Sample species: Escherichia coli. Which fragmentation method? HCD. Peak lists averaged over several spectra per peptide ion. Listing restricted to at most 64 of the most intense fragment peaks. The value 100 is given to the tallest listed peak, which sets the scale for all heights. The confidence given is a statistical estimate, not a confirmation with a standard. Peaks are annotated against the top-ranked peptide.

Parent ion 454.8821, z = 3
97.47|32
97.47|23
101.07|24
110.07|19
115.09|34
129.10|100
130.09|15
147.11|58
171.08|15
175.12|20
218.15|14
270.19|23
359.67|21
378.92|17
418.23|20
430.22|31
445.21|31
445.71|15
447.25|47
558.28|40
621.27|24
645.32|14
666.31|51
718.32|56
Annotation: 147.11 y1+ | 621.27 y5+ | 718.32 y6+ | 359.67 y6++ | 270.19 b2+ | 430.22 b3+ | 558.28 b4+ | 645.32 b5+ | 129.10 y1-H2O+ | 130.09 y1-NH3+ | 101.07 immonium Q
Hits: {"RIC[+57.0215]QSPTEEDK": "99%"}
Modified residues: carbamidomethylation on C3 | Bonds covered: 6 of 10 | Taxon: Escherichia coli | Residues the ladder does not order: R1-I2, T7-D10